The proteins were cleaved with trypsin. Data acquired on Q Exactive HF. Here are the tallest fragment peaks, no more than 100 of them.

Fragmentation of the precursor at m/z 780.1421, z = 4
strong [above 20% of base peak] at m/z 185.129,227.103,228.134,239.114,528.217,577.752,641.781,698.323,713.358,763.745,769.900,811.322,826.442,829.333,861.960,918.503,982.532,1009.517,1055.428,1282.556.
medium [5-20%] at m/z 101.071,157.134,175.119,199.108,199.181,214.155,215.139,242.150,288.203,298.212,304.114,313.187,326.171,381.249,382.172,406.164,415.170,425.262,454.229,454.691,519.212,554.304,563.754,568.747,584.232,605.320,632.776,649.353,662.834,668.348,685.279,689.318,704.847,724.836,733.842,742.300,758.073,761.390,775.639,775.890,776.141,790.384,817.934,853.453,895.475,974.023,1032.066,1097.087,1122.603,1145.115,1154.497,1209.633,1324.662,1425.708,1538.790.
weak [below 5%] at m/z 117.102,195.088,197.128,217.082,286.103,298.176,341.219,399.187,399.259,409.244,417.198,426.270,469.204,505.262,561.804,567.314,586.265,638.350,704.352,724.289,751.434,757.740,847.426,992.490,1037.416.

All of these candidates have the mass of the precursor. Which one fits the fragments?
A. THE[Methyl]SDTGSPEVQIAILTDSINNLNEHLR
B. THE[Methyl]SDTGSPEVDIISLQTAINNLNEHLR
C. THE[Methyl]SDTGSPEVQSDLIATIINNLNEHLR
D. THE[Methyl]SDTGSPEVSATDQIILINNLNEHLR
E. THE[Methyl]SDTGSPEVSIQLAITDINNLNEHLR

A

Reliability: fairly high
Annotated peaks:
861.960	y15++
829.333	b8
227.103	PE internal
826.442	y14++
769.900	y13++
1055.428	b10
713.358	y12++
918.503	y16++
763.745	y20+++
641.781	b12++
1009.517	y8
982.532	y17++
698.323	b13++
811.322	b8-H2O
577.752	b11++
239.114	b2
185.129	IA internal
228.134	VQ internal
1282.556	b12
528.217	b10++
733.842	b14++
326.171	PEV internal
175.119	y1
454.229	PEVQ internal
1425.708	y12
199.108	PE-CO internal
157.134	IA-CO internal
1154.497	b11
668.348	y5
298.212	IAI internal
382.172	b3
632.776	b12-H2O++
662.834	y11++
425.262	y3
1324.662	y11
1209.633	y10
742.300	b7
288.203	y2
895.475	y7
1145.115	y20++
1032.066	y18++
974.023	y17-NH3++
519.212	b10-H2O++
214.155	QI-CO internal
605.320	y10++
415.170	b8++
790.384	b15++
313.187	QIA internal
242.150	QI internal
853.453	y15-NH3++
554.304	y4
568.747	b11-H2O++
685.279	b6
775.890	prec-NH3++++
1538.790	y13
724.836	b14-H2O++
101.071	imm. Q
406.164	b8-H2O++
776.141	prec-NH3++++ 13C
704.847	y12-NH3++
454.691	b9-H2O++
215.139	LT internal
584.232	b5
689.318	b13-H2O++
1122.603	y9
817.934	y14-NH3++
761.390	y13-NH3++
775.639	prec-H2O++++
304.114	SDT internal
341.219	VQI internal
286.103	SDT-H2O internal
561.804	y9++
197.128	LT-H2O internal
638.350	PEVQIA internal
992.490	y8-NH3
567.314	PEVQI internal
426.270	QIAI internal
1037.416	b10-H2O
217.082	DT internal
417.198	LTDS internal
469.204	b4
505.262	y8++
724.289	b7-H2O
399.259	AILT internal
704.352	y12-H2O++